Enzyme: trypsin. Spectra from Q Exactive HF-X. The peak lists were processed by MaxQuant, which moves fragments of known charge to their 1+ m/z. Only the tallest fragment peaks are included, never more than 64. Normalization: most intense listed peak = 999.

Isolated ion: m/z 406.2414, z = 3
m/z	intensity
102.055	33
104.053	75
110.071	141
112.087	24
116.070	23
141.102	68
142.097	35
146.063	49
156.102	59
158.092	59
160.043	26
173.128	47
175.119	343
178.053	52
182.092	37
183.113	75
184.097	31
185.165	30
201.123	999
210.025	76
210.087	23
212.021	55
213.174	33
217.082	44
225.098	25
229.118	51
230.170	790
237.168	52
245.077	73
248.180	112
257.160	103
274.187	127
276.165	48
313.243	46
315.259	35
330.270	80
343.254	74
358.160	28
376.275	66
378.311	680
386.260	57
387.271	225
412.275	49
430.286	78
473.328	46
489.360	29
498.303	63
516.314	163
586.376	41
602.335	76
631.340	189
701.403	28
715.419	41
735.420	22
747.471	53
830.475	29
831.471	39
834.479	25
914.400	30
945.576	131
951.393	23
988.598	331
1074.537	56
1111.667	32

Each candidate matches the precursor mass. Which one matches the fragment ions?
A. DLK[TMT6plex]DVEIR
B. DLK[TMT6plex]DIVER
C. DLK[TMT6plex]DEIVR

Which one? C, DLK[TMT6plex]DEIVR. In terms of matched b and y ions, the counts are 7 for A, 7 for B and 9 for C.

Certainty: secure, 99%
Annotated peaks: 175.119 = y1 | 274.187 = y2 | 387.271 = y3 | 516.314 = y4 | 631.340 = y5 | 988.598 = y6 | 229.118 = b2 | 586.376 = b3 | 701.403 = b4 | 158.092 = y1-NH3 | 257.160 = y2-NH3 | 498.303 = y4-H2O | 201.123 = a2 | 217.082 = int DE-CO | 245.077 = int DE | 358.160 = int DEI | 602.335 = int K[TMT6plex]DE | 715.419 = int LK[TMT6plex]DE | 102.055 = E immonium | 112.087 = R-NH3 immonium | 230.170 = tag ion